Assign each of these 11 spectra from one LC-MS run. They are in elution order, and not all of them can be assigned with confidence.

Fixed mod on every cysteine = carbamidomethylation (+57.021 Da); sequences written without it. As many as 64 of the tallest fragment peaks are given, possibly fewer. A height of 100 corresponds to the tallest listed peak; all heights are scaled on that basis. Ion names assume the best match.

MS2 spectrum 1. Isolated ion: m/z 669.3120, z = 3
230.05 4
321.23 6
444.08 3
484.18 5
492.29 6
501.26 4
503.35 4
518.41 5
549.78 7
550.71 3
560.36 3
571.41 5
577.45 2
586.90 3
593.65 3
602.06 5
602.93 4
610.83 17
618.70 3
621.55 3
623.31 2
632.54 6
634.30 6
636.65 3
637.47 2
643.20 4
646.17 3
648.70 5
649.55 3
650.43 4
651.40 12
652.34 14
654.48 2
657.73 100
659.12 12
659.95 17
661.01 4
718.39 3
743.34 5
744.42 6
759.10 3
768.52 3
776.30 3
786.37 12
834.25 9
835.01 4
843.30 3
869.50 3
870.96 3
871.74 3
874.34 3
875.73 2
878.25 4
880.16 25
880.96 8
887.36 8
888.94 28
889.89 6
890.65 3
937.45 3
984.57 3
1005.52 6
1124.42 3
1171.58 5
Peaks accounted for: y_3 (321.23); y_4 (484.18); y_5 (571.41); y_7 (786.37); y_8 (887.36); y_9++ (501.26); y_17++ (888.94); b_2 (230.05); b_8 (743.34); b_10 (1005.52); b_10++ (503.35); b_11++ (560.36); b_12++ (610.83); b_14++ (718.39); y_17-H2O++ (880.16); b_16-H2O++ (834.25); b_13-H2O++ or y_12-H2O++ (659.12)
Best candidate: NDGGKLSAFDNTNTSYSSK
Certainty: 0.99
Close rivals: none
Cleavages seen: 8 of 18
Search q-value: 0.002
Protein's organism: Lactiplantibacillus plantarum
Neutral mass: 2004.914 Da

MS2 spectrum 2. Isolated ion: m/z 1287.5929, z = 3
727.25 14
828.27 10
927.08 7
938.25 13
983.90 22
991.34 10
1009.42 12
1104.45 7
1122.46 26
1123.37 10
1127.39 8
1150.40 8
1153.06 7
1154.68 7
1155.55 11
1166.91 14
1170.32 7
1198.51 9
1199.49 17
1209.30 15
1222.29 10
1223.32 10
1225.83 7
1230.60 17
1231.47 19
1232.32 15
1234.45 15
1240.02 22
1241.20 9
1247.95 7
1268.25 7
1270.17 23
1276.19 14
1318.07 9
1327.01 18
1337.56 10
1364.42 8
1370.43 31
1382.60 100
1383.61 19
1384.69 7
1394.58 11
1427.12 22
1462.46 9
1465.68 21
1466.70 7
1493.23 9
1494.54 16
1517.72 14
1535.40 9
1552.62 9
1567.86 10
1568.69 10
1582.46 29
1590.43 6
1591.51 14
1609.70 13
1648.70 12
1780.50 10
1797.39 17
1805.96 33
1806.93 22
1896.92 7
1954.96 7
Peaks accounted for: y_7 (727.25); y_8 (828.27); y_11 (1170.32); y_13 (1382.60); y_18++ (983.90); y_23++ (1198.51); y_24++ (1234.45); y_26++ (1327.01); y_27++ (1370.43); y_28++ (1427.12); y_29++ (1462.46); y_34++ (1805.96); b_7 (938.25); b_8 (1009.42); b_9 (1122.46); b_12 (1394.58); b_13 (1465.68); b_14 (1552.62); b_23++ (1240.02); b_29++ (1567.86); b_8-H2O (991.34); b_9-H2O (1104.45); y_15 or b_15 (1609.70); b_16-H2O or y_32++ (1648.70); b_34-H2O++ or b_17 (1780.50); b_9 isotope (1123.37); y_13 isotope (1383.61); b_13 isotope (1466.70)
Best candidate: LHEWDQEALSGQASGGNDNNQVQPDQDVTPTSGTHK
Certainty: 0.99
Close rivals: none
Cleavages seen: 13 of 35
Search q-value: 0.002
Protein's organism: Lactiplantibacillus plantarum
Neutral mass: 3859.757 Da

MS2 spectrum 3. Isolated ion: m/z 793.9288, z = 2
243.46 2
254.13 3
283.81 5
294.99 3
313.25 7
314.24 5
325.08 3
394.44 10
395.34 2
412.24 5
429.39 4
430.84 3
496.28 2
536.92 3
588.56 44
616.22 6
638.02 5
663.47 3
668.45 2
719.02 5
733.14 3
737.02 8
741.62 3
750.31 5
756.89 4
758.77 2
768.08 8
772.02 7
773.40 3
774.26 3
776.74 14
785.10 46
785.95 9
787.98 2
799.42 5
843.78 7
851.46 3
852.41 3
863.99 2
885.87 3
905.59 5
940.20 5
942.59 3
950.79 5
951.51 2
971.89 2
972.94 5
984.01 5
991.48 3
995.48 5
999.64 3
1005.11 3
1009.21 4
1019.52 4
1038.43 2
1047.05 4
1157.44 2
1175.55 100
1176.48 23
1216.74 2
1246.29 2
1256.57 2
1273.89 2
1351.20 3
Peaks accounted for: y_12 (1175.55); y_12++ (588.56); y_13++ (638.02); b_3 (313.25); b_4 (412.24); y_13-H2O (1256.57); b_4-H2O (394.44); p-H2O++ (785.10); y_12 isotope (1176.48)
Best candidate: QALVPQVDGLTSGSSK
Certainty: 0.80
Close rivals: none
Neutral mass: 1585.843 Da

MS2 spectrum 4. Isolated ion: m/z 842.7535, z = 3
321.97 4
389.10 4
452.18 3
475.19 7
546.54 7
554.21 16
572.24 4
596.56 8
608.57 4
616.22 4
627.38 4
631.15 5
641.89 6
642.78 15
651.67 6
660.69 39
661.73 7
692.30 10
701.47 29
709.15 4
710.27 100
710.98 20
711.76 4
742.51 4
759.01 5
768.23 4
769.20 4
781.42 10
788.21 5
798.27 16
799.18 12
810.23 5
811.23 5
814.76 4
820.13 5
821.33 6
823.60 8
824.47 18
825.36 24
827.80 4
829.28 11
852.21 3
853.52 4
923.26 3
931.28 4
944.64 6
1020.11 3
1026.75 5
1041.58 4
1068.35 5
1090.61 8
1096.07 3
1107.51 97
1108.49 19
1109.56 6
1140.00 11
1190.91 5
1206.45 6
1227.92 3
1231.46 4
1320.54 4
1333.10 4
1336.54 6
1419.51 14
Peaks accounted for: y_4 (475.19); y_7 (852.21); y_8 (923.26); y_10 (1107.51); y_10++ (554.21); b_13 (1320.54); b_13++ (660.69); b_14 (1419.51); b_14++ (710.27); b_15++ (759.01); b_22++ (1140.00); y_16-H2O++ (824.47); b_12-H2O (1231.46); b_14-H2O++ (701.47); b_17-NH3++ or b_17-H2O++ (829.28); y_10 isotope (1108.49)
Best candidate: NPTTGKDFTTDAAVPSAVDYNLTK
Certainty: 0.90
Close rivals: none
Cleavages seen: 7 of 23
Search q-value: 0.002
Protein's organism: Lactiplantibacillus plantarum
Neutral mass: 2525.239 Da

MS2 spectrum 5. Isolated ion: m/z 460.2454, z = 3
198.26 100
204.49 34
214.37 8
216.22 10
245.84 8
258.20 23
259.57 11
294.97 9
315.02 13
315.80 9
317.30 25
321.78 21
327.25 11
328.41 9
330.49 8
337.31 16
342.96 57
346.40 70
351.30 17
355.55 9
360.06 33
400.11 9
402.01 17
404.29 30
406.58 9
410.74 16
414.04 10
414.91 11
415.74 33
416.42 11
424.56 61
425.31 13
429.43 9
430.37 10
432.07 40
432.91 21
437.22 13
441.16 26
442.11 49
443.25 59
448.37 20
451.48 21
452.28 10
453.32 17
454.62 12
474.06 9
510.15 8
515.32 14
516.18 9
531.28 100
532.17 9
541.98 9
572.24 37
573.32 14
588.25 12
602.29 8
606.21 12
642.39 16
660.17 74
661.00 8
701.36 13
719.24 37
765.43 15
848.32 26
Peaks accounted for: y_3 (317.30); y_4 (432.07); y_5 (531.28); y_6 (660.17); y_6++ (330.49); y_7++ (404.29); b_5 (515.32); b_5++ (258.20); b_6 (572.24); b_7 (719.24); b_7++ (360.06); b_8 (848.32); b_8++ (424.56); b_11++ (588.25); y_5 isotope (532.17); b_6 isotope (573.32); y_6 isotope (661.00)
Best candidate: DGKLTGFEVDLGK
Certainty: 0.99
Close rivals: none
Cleavages seen: 7 of 12
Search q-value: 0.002
Neutral mass: 1377.714 Da

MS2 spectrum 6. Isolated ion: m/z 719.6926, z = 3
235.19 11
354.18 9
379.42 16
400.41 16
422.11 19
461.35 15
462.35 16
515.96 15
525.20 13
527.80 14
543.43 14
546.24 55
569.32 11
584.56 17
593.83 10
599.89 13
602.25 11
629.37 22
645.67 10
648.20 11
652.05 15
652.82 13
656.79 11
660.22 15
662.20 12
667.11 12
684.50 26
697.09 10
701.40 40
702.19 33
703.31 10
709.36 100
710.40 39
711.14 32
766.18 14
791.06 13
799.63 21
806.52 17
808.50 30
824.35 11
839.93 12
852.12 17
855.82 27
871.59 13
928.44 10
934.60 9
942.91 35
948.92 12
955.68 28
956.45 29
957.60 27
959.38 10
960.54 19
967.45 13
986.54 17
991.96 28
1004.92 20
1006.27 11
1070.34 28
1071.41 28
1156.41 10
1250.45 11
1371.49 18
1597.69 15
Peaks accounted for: y_4 (546.24); y_5 (709.36); y_6 (808.50); y_7 (955.68); y_8 (1070.34); y_9++ (599.89); y_9+++ (400.41); y_13 (1597.69); y_13++ (799.63); y_16++ (942.91); b_9 (959.38); b_11++ (602.25); b_14++ (806.52); b_16++ (928.44); b_17++ (991.96); y_5 isotope (710.40)
Best candidate: WSNGDKVTAKDFVYGWQR
Certainty: 0.99
Close rivals: none
Cleavages seen: 10 of 17
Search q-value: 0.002
Protein's organism: Lactiplantibacillus plantarum
Neutral mass: 2156.056 Da

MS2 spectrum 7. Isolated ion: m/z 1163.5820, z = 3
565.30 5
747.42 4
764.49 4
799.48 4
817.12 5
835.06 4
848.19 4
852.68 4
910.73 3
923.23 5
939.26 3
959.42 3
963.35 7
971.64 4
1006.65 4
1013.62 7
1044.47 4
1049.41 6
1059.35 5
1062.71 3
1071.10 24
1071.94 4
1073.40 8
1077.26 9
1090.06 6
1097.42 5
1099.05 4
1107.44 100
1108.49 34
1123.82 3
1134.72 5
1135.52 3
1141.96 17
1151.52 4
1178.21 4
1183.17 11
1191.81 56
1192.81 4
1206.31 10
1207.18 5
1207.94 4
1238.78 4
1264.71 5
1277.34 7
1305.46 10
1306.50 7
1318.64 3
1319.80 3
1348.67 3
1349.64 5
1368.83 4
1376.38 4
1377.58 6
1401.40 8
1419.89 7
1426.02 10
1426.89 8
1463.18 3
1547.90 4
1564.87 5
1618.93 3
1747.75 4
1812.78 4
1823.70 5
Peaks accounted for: y_8 (923.23); y_12 (1277.34); y_17 (1812.78); b_9 (963.35); b_10 (1077.26); b_13 (1376.38); b_17 (1823.70); b_20++ (1071.10); b_22++ (1141.96); b_23++ (1191.81); b_28++ (1426.02); b_8-H2O (817.12); b_10-H2O (1059.35); b_23-NH3++ (1183.17); y_10 or y_21++ (1107.44); y_11 or y_23++ (1206.31)
Best candidate: GYVSEDLAKNPTTGKDFTTDAAVPSAVDYNLTK
Certainty: 0.99
Close rivals: none
Cleavages seen: 11 of 32
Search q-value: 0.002
Protein's organism: Lactiplantibacillus plantarum
Neutral mass: 3487.724 Da

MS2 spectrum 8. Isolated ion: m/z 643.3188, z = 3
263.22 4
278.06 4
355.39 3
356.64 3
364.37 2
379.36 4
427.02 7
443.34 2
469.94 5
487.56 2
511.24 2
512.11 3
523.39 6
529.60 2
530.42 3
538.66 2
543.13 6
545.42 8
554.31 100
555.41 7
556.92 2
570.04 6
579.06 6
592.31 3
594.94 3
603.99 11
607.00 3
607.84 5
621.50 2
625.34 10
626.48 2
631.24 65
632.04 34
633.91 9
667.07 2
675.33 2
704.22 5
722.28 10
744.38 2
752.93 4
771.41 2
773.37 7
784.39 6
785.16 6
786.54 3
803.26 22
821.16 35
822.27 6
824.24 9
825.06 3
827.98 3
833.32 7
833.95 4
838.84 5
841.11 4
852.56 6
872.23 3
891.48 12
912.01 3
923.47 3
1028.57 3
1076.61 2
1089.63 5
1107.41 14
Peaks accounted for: y_8 (923.47); y_10 (1107.41); y_10++ (554.31); y_11++ (603.99); y_16++ (833.32); b_7 (722.28); b_8 (821.16); b_17++ (891.48); y_16-H2O++ (824.24); b_7-H2O (704.22); b_8-H2O (803.26); b_8 isotope (822.27)
Best candidate: DFTTDAAVPSAVDYNLTK
Certainty: 0.90
Close rivals: none
Cleavages seen: 5 of 17
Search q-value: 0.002
Protein's organism: Lactiplantibacillus plantarum
Neutral mass: 1926.935 Da

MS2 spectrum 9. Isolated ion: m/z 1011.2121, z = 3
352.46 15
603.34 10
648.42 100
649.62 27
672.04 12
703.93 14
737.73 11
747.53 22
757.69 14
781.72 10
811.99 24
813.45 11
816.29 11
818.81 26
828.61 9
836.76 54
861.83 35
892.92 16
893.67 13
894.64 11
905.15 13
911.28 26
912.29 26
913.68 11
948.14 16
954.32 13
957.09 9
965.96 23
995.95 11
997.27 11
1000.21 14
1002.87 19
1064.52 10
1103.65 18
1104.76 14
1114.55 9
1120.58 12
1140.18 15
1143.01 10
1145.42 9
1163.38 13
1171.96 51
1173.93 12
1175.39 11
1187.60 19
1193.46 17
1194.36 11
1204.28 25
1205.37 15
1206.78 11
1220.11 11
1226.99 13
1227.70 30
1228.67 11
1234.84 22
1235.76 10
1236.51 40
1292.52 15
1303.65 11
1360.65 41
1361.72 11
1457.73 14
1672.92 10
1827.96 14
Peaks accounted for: y_5 (648.42); y_6 (747.53); y_9 (1103.65); y_11 (1303.65); y_15++ (836.76); y_16++ (892.92); y_17++ (957.09); y_19++ (1114.55); y_21++ (1171.96); y_21+++ (781.72); y_23++ (1292.52); b_12 (1360.65); b_13 (1457.73); b_17 (1827.96); y_10-NH3 (1187.60); y_7 or y_23+++ (861.83); b_21++ or y_20++ (1143.01); y_5 isotope (649.62); y_9 isotope (1104.76); b_12 isotope (1361.72)
Best candidate: ATEFIQGGWEKLPGLTVTNQNVPFKTR
Certainty: 0.99
Close rivals: none
Cleavages seen: 12 of 26
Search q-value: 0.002
Protein's organism: Lactiplantibacillus plantarum
Neutral mass: 3030.614 Da

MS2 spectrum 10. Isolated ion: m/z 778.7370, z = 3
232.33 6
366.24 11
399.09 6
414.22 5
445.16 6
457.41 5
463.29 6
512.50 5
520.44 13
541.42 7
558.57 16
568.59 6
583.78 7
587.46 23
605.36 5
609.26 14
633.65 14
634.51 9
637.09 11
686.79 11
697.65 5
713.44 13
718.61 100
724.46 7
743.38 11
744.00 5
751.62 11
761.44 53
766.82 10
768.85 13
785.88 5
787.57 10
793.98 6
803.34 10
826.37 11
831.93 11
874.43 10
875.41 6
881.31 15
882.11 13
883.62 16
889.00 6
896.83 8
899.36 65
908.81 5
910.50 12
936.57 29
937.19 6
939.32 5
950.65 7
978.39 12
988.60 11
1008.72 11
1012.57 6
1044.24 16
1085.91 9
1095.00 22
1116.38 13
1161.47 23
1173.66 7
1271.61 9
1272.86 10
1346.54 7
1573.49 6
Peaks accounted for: y_5 (463.29); y_5++ (232.33); y_6 (520.44); y_8 (761.44); y_9 (874.43); y_10 (988.60); y_11 (1116.38); y_12 (1173.66); y_12++ (587.46); y_13 (1272.86); y_13++ (637.09); y_14++ (718.61); y_16++ (831.93); y_17++ (889.00); b_5 (445.16); b_9 (899.36); b_11 (1161.47); b_13 (1346.54); b_15++ (787.57); b_20++ (1008.72); b_21++ (1044.24); b_22++ (1095.00); y_8-H2O (743.38); b_18++ or y_18-H2O++ (936.57); y_9 isotope (875.41)
Best candidate: ASDGNIDLIYVGQNLQIGGSATK
Certainty: 0.99
Close rivals: none
Cleavages seen: 15 of 22
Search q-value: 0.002
Protein's organism: Lactiplantibacillus plantarum
Neutral mass: 2333.189 Da

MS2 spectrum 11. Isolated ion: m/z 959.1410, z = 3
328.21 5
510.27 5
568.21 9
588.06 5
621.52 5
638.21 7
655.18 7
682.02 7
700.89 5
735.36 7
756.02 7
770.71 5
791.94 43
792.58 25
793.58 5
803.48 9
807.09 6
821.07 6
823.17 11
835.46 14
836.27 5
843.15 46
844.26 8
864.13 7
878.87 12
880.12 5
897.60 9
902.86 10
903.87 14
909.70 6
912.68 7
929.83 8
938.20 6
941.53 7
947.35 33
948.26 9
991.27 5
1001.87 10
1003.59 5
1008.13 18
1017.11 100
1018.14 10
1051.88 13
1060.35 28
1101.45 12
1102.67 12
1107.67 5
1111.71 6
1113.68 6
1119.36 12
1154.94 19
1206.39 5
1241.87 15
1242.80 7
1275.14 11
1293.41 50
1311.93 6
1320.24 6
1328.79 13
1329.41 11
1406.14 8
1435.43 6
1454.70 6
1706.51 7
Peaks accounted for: y_6 (568.21); y_7 (655.18); y_8 (756.02); y_9 (843.15); y_11 (1119.36); y_12 (1206.39); y_13 (1293.41); y_23+++ (821.07); b_4 (328.21); b_12++ (621.52); b_14++ (735.36); b_15++ (791.94); b_16++ (835.46); b_17++ (878.87); b_19++ (1017.11); b_20++ (1060.35); b_22++ (1154.94); b_24++ (1241.87); b_26++ (1328.79); b_6-H2O (510.27); b_19-H2O++ (1008.13); b_20-H2O++ or b_20-NH3++ (1051.88); y_11-H2O or y_21-H2O++ (1101.45); y_9 isotope (844.26)
Best candidate: GGNVSIKDNDLKDILSSYLSTSSSSSSN
Certainty: 0.90
Close rivals: none
Cleavages seen: 13 of 27
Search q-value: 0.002
Protein's organism: Lactiplantibacillus plantarum
Neutral mass: 2874.401 Da

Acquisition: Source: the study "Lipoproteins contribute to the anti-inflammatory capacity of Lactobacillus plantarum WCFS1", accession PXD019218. The origin of the sample is Lactiplantibacillus plantarum WCFS1. Recorded for this sample: strain: WCFS1; material: culture supernatant proteins; medium: chemically defined medium; extract: TCA precipitation, SDS-PAGE gel slices; genotype: lgt deletion mutant; fraction: gel slice 2. Enzyme used for proteolysis: trypsin. These are CID spectra acquired on LTQ Orbitrap. Fragment m/z values are accurate only to about 0.5.